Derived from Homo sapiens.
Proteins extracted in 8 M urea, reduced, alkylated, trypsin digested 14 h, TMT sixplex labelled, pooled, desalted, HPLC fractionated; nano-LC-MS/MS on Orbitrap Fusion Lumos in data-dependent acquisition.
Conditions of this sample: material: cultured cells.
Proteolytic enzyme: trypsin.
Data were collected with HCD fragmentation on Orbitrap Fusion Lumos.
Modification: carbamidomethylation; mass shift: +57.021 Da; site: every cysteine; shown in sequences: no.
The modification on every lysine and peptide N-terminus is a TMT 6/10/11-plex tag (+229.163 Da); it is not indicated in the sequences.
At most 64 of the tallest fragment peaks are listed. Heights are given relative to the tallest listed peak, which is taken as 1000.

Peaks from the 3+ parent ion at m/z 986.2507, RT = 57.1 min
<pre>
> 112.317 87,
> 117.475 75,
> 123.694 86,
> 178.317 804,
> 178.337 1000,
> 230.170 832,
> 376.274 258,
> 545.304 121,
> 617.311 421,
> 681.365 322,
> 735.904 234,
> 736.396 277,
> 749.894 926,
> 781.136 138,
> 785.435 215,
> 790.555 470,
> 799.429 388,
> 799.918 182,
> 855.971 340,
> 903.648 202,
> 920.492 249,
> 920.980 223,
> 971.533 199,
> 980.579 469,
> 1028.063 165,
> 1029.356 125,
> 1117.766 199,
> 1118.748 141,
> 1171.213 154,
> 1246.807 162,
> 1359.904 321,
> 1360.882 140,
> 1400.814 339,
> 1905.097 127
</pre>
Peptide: GTNDMKQQHVIETLIGKK
Assignment confidence: confident
PTMs: only the fixed ones | Theoretical neutral mass: 2955.7351 Da | Matched intensity: 54% | Bond coverage: 9 of 17 | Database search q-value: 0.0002 | From protein: T-complex protein 1 subunit epsilon (CCT5, P48643) | Location: 497-514 | Taxon: Homo sapiens
Peak annotations: 376.274 is y1; 790.555 is y3; 903.648 is y4; 1117.766 is y6; 1246.807 is y7; 1359.904 is y8; 617.311 is b4; 681.365 is b8^2; 749.894 is b9^2; 799.429 is b10^2; 855.971 is b11^2; 920.492 is b12^2; 980.579 is prec-NH3^3; 230.170 is tag ion